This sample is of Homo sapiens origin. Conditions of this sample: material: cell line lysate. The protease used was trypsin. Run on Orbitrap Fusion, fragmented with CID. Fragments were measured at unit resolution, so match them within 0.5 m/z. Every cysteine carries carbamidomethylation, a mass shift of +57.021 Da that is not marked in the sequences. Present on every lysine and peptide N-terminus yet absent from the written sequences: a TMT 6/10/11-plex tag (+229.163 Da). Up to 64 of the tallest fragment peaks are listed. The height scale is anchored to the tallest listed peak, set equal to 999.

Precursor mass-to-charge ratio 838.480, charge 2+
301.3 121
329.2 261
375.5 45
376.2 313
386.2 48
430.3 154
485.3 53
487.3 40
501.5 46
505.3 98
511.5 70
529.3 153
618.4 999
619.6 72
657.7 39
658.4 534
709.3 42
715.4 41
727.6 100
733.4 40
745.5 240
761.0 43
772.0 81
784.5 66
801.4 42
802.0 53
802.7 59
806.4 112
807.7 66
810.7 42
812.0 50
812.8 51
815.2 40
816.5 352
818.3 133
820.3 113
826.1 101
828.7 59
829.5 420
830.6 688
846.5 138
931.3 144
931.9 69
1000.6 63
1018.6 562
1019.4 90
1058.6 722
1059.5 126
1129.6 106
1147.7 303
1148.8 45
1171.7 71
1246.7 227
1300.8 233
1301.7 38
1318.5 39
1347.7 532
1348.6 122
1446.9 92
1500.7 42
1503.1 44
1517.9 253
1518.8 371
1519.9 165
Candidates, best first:
1. VTVESTPDLEK	almost certain
Mods: only the fixed ones
Formula: C68[13C]8H128N14[15N]2O25
Calculated mass: 1674.9446 Da
Explained intensity: 71%
Cleavages seen: 10 of 10
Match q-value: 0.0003
Taxon: Homo sapiens
Precursor neutral mass: 1674.945 Da
Fragment matches: 376.2 -> y1+ | 505.3 -> y2+ | 618.4 -> y3+ | 733.4 -> y4+ | 830.6 -> y5+ | 1018.6 -> y7+ | 1147.7 -> y8+ | 1246.7 -> y9+ | 1347.7 -> y10+ | 329.2 -> b1+ | 430.3 -> b2+ | 529.3 -> b3+ | 658.4 -> b4+ | 745.5 -> b5+ | 846.5 -> b6+ | 1058.6 -> b8+ | 1171.7 -> b9+ | 1300.8 -> b10+ | 487.3 -> y2-H2O+ | 715.4 -> y4-H2O+ | 1000.6 -> y7-H2O+ | 1129.6 -> y8-H2O+ | 511.5 -> b3-H2O+ | 301.3 -> a1+ | 829.5 -> p-H2O++ | 1019.4 -> y7+ isotope | 1059.5 -> b8+ isotope | 1148.8 -> y8+ isotope | 1301.7 -> b10+ isotope | 1348.6 -> y10+ isotope